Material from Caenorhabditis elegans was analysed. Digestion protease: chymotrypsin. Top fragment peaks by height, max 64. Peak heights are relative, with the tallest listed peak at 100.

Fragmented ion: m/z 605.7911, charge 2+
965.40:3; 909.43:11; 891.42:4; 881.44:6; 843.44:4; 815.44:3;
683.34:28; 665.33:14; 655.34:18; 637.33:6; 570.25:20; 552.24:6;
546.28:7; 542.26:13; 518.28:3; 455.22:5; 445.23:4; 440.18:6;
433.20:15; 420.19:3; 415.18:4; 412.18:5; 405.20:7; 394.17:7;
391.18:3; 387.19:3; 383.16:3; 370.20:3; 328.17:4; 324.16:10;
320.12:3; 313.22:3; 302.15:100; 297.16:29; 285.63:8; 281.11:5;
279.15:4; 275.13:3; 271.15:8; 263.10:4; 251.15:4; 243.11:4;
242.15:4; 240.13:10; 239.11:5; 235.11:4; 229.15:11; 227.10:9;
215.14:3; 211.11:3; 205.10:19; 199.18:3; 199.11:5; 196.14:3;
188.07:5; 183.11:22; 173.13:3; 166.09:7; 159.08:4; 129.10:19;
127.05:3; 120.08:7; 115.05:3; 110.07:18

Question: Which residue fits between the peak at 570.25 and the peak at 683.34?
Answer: The distance between the peaks is 113.09, which fits the residue mass of leucine or isoleucine (L/I), 113.08.

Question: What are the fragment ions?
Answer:
| m/z | ion |
|---|---|
| 302.15 | y2 |
| 683.34 | b6 |
| 570.25 | b5 |
| 205.10 | y1 |
| 110.07 | imm H |
| 655.34 | a6 |
| 433.20 | b4 |
| 665.33 | b6-H2O |
| 542.26 | a5 |
| 909.43 | b8 |
| 324.16 | int(PEP) |
| 227.10 | int(PE) |
| 285.63 | b5^2+ |
| 405.20 | a4 |
| 552.24 | b5-H2O |
| 881.44 | a8 |
| 199.11 | int(PE-CO) |
| 455.22 | b8^2+ |
| 239.11 | b2 |
| 445.23 | int(GHHL) |
| 251.15 | int(HL) |
| 891.42 | b8-H2O |
| 159.08 | int(TG) |
| 415.18 | b4-H2O |
| 275.13 | int(HH) |

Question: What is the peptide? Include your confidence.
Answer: HTGHHLPEPW
Posterior probability: 0.99

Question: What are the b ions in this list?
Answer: b2, b4, b5, b6 and b8.

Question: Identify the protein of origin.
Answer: NADH dehydrogenase [ubiquinone] 1 alpha subcomplex subunit 10, mitochondrial (nuo-4, Q21233), residues 391 to 400.

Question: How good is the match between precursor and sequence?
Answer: The calculated m/z is 605.7912, so the error is -0.2 ppm.

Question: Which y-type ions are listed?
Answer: y1 and y2.